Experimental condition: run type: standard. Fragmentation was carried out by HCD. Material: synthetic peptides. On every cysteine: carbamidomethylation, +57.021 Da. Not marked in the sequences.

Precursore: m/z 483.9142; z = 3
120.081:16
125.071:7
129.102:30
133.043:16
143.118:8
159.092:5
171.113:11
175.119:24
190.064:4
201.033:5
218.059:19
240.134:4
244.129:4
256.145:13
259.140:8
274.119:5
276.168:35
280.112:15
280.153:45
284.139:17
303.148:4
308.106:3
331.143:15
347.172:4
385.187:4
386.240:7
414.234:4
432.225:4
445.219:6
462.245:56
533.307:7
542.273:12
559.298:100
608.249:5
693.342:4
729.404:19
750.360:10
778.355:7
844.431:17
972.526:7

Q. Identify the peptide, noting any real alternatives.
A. LGCFKDGLPWTR - confident

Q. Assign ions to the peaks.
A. {"y1": 175.119, "y2": 276.168, "y3": 462.245, "y4": 559.298, "y4^2": 280.153, "y6": 729.404, "y7": 844.431, "y8": 972.526, "b2": 171.113, "b3": 331.143, "b7": 778.355, "y2-NH3": 259.140, "y3-NH3": 445.219, "y4-NH3": 542.273, "a2": 143.118, "a3": 303.148, "a7": 750.360, "internal-GC-CO": 190.064, "internal-GC": 218.059, "internal-KD": 244.129, "internal-PW-CO": 256.145, "internal-CF-CO": 280.112, "internal-PW": 284.139, "internal-CF": 308.106, "internal-PWT": 385.187, "internal-KDGL": 414.234, "imm F": 120.081, "imm C(cam)": 133.043, "imm W": 159.092}